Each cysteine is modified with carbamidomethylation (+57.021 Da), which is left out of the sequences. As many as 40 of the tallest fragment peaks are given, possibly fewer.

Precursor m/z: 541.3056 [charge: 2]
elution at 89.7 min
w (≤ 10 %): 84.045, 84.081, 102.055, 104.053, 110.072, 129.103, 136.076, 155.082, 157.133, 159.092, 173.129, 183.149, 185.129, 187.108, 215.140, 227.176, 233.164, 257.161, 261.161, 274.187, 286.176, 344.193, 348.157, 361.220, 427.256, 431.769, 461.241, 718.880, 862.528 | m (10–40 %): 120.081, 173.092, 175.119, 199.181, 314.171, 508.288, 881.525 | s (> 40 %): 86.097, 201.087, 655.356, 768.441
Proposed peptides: {"AEIIFFSVR": 0.99}
Mods: none
Calculated monoisotopic mass: 1080.5968 Da
Error: -0.1 ppm
Intensity explained: 91%
Cleavages seen: 7 of 8
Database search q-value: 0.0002
Source protein: Signal peptidase I (lepB, A0A3G8MBE4)
Position in protein: 223-231
Peak annotations: E-H2O immonium (84.045), L/I immonium (86.097), E immonium (102.055), F immonium (120.081), a2 (173.092), y1 (175.119), int SV (187.108), int II-CO (199.181), b2 (201.087), int II (227.176), int IF-CO (233.164), y2-NH3 (257.161), int IF (261.161), y2 (274.187), a3 (286.176), b3 (314.171), y3-NH3 (344.193), y3 (361.220), b4 (427.256), y4 (508.288), y5 (655.356), y6 (768.441), y7 (881.525)

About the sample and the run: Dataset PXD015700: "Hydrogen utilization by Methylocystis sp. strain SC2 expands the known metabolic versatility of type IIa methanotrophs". The sample was sourced from Methylocystis hydrogenophila. Sample details: strain: SC2; material: cells. Digest: trypsin. The experiment used Q Exactive as its mass spectrometer.